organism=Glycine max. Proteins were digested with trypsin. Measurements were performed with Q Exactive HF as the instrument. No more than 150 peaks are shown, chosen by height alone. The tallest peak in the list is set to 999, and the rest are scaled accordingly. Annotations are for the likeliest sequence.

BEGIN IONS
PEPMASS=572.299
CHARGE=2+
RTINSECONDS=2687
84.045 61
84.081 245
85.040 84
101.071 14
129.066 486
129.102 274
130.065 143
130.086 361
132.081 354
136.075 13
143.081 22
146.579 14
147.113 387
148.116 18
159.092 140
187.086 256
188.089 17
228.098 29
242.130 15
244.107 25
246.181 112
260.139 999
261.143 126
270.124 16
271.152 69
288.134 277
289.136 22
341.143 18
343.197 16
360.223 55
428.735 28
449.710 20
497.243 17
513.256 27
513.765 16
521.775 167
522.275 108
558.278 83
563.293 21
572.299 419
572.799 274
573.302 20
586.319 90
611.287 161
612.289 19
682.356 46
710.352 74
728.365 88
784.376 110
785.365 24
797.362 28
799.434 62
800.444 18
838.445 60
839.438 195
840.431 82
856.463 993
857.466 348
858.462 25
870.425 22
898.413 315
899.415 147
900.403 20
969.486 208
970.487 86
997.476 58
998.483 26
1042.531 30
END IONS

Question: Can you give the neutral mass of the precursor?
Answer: Mass (neutral) 1142.583 Da, computed as (m/z − 1.00728) × 2.

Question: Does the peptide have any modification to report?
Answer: No, nothing to report.

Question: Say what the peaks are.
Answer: 147.11 = y1 +K; 246.18 = y2 +V; 360.22 = y3 +N; 586.32 = y5 +PE; 799.43 = y7 +GR; 856.46 = y8 +G; 428.74 = y8++; 1042.53 = y9 +W; 521.78 = y9++; 288.13 = b2 +TW; 558.28 = b5 +GGR; 784.38 = b7 +PE; 898.41 = b8 +N; 449.71 = b8++; 997.48 = b9 +V; 129.10 = y1-H2O; 130.09 = y1-NH3; 343.20 = y3-NH3; 838.45 = y8-H2O; 839.44 = y8-NH3; 513.26 = y9-NH3++; 270.12 = b2-H2O; 260.14 = a2; 870.43 = a8; 969.49 = a9; 563.29 = p-H2O++; 572.30 = p++; 244.11 = internal WG; 271.15 = internal GGR; 341.14 = internal PEN; 497.24 = internal RPEN; 84.05 = immonium E-H2O; 84.08 = immonium K-NH3; 159.09 = immonium W; 148.12 = y1 M+1; 261.14 = a2 M+1; 289.14 = b2 M+1; 522.28 = y9++ M+1; 572.80 = p++ M+1; 573.30 = p++ M+2; 800.44 = y7 M+1; 857.47 = y8 M+1; 858.46 = y8 M+2; 899.42 = b8 M+1; 970.49 = a9 M+1; 998.48 = b9 M+1

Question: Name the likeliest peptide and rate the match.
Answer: TWGGRPENVK [very strong, 99%]